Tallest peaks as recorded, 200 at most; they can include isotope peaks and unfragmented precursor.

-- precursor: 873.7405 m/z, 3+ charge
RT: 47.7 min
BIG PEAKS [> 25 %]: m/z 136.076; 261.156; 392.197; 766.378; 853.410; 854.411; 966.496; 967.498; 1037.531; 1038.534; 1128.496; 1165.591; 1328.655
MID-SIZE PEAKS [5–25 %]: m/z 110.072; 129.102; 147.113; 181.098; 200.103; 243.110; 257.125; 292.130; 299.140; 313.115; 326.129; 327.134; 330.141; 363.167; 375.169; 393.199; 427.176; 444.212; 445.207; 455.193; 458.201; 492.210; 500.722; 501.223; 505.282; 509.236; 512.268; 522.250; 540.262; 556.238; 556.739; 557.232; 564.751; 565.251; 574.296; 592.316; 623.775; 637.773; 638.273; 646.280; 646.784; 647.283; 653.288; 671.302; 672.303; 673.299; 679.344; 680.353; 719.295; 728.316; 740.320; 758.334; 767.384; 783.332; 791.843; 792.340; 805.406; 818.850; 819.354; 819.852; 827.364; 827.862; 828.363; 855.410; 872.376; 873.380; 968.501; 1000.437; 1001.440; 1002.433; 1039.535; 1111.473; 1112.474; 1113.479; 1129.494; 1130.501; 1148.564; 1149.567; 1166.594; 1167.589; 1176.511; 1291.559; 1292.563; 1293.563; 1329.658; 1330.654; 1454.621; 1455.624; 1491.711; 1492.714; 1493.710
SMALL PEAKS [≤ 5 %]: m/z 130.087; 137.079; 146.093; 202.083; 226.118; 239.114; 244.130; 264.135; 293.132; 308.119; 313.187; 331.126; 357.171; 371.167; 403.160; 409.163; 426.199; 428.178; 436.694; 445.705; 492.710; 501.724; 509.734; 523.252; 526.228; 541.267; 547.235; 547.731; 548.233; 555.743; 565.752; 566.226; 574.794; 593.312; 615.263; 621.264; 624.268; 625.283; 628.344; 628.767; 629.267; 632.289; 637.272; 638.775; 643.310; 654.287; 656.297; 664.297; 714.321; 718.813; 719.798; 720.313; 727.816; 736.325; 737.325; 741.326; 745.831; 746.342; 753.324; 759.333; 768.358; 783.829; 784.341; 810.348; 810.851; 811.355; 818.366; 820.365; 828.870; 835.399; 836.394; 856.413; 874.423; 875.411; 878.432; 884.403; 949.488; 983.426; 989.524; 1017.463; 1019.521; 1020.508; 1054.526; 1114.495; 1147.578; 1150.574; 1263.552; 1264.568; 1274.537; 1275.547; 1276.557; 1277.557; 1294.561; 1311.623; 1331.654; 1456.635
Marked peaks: 110.072 [imm H], 129.102 [y1-H2O], 130.087 [y1-NH3], 136.076 [imm Y], 137.079 [imm Y 13C], 147.113 [y1], 200.103 [internal QA], 202.083 [internal SN], 239.114 [internal HT], 243.110 [internal NQ], 244.130 [y2-NH3], 257.125 [internal QQ], 261.156 [y2], 264.135 [internal QY-CO], 292.130 [internal QY], 293.132 [internal QY 13C], 299.140 [internal YY-CO], 308.119 [b3-H2O], 313.187 [internal QAL], 326.129 [b3], 327.134 [internal YY], 330.141 [internal SNQ], 363.167 [internal YQA], 371.167 [internal NQQ], 375.169 [y3-NH3], 392.197 [y3], 393.199 [y3 13C], 409.163 [b4-H2O], 427.176 [b4], 428.178 [b4 13C], 436.694 [b8++], 455.193 [internal QYY], 458.201 [internal SNQQ], 492.210 [b9-NH3++], 492.710 [b9-NH3++ 13C], 500.722 [b9++], 501.223 [b9++ 13C], 501.724 [b9++ 13C2], 505.282 [y4], 512.268 [a5], 522.250 [b5-H2O], 523.252 [b5-H2O 13C], 526.228 [internal YYQA], 540.262 [b5], 541.267 [b5 13C], 555.743 [b10-H2O++], 556.238 [b10-NH3++], 556.739 [b10-NH3++ 13C], 564.751 [b10++], 565.251 [b10++ 13C], 565.752 [b10++ 13C2], 592.316 [y5], 637.272 [b11-H2O++], 637.773 [b11-NH3++], 638.273 [b11-NH3++ 13C], 638.775 [b11-NH3++ 13C2], 643.310 [a6], 646.280 [b11++], 646.784 [b11++ 13C], 647.283 [b11++ 13C2], 653.288 [b6-H2O], 654.287 [b6-H2O 13C], 671.302 [b6], 672.303 [b6 13C], 679.344 [y6], 680.353 [y6 13C], 718.813 [b12-H2O++], 719.295 [b12-NH3++], 719.798 [b12-NH3++ 13C], 727.816 [b12++], 728.316 [b12++ 13C], 740.320 [b7-H2O], 741.326 [b7-H2O 13C], 758.334 [b7], 759.333 [b7 13C], 766.378 [y7], 767.384 [y7 13C], 783.332 [b13-NH3++], 783.829 [b13-NH3++ 13C], 791.843 [b13++], 792.340 [b13++ 13C], 818.850 [b14-NH3++], 819.354 [b14-NH3++ 13C], 819.852 [b14-NH3++ 13C2], 827.364 [b14++], 827.862 [b14++ 13C], 828.363 [b14++ 13C2], 828.870 [b14++ 13C3], 835.399 [y8-H2O], 853.410 [y8], 854.411 [y8 13C], 855.410 [y8 13C2], 856.413 [y8 13C3], 966.496 [y9], 967.498 [y9 13C], 968.501 [y9 13C2], 1000.437 [b9], 1001.440 [b9 13C], 1019.521 [y10-H2O], 1020.508 [y10-NH3], 1037.531 [y10], 1038.534 [y10 13C], 1039.535 [y10 13C2], 1111.473 [b10-NH3], 1112.474 [b10-NH3 13C], 1113.479 [b10-NH3 13C2], 1128.496 [b10], 1129.494 [b10 13C], 1130.501 [b10 13C2], 1147.578 [y11-H2O], 1148.564 [y11-NH3], 1149.567 [y11-NH3 13C], 1150.574 [y11-NH3 13C2], 1165.591 [y11], 1166.594 [y11 13C], 1167.589 [y11 13C2], 1274.537 [b11-NH3], 1275.547 [b11-NH3 13C], 1276.557 [b11-NH3 13C2], 1277.557 [b11-NH3 13C3], 1291.559 [b11], 1292.563 [b11 13C], 1293.563 [b11 13C2], 1294.561 [b11 13C3], 1311.623 [y12-NH3], 1328.655 [y12], 1329.658 [y12 13C], 1330.654 [y12 13C2], 1331.654 [y12 13C3], 1454.621 [b12], 1455.624 [b12 13C], 1456.635 [b12 13C2], 1491.711 [y13], 1492.714 [y13 13C], 1493.710 [y13 13C2]
Peptide matches:
1. GMHTLMSNQQYYQALSSSSIMNK - confident, 99%
Modified residues: none
Theoretical neutral mass: 2618.1927 Da
Bonds covered: 20 of 22
Organism: Homo sapiens
Neutral mass: 2618.200 Da
Order not fixed by the main ion series: G1-H3

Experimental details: Sample from Homo sapiens. Fragmentation was done with HCD.